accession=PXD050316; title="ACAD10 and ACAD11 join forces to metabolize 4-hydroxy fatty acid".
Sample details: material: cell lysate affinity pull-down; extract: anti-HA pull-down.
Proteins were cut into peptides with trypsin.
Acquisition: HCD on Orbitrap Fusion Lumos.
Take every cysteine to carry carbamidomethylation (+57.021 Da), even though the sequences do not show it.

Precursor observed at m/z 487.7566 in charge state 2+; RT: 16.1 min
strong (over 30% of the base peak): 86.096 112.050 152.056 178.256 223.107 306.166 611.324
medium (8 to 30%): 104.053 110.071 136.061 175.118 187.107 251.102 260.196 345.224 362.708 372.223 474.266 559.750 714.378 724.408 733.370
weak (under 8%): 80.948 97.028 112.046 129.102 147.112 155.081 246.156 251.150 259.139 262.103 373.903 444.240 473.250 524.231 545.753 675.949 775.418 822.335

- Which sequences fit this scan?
  SYIHEVAR [99%]

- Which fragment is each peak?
  611.324 [y5]; 86.096 [imm. L/I]; 223.107 [a2]; 306.166 [y5^2+]; 110.071 [imm. H]; 474.266 [y4]; 175.118 [y1]; 724.408 [y6]; 251.102 [b2]; 362.708 [y6^2+]; 345.224 [y3]; 444.240 [y7^2+]; 246.156 [y2]; 251.150 [internal IH]

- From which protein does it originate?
  Unconventional myosin-Id (MYO1D, O94832), residues 738 to 745.